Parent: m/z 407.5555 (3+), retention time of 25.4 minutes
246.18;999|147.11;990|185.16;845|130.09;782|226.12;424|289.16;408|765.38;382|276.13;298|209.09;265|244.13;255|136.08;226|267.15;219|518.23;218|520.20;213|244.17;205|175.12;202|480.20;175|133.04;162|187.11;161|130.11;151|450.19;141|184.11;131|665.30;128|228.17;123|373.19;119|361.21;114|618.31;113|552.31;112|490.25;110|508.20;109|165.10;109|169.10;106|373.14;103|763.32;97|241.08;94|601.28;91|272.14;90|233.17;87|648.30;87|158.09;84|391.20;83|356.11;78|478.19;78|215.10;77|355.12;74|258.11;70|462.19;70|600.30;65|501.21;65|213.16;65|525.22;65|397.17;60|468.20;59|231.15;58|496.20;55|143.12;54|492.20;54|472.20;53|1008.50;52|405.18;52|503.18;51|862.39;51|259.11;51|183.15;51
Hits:
* LVDKFQEDVK [secure, 99%]
Calculated monoisotopic mass: 1219.6449 Da
Precursor error: -0.1 ppm
Bond coverage: 7 of 9
Peak annotations: y1 at 147.11, y2 at 246.18, y3 at 361.21, y4 at 490.25, y5 at 618.31, y6 at 765.38, y8 at 1008.50, b2 at 213.16, y1-NH3 at 130.09, y2-H2O at 228.17, y5-H2O at 600.30, y5-NH3 at 601.28, a2 at 185.16, int VD-CO at 187.11, int VD at 215.10, int DK at 244.13, int QE at 258.11, int FQ at 276.13, int QED-H2O at 355.12, int QED at 373.14, int DKF at 391.20, int FQE at 405.18, int QEDV at 472.20, int FQED at 520.20

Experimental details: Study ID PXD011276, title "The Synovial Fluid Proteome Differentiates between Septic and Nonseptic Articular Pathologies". The material is from Equus caballus. Sample conditions: material: synovial fluid; health: healthy; collection: post mortem, abattoir; extract: ProteoMiner low-abundance protein enrichment, on-bead tryptic digest. Protein digestion was performed with trypsin. MS/MS acquired on Q Exactive.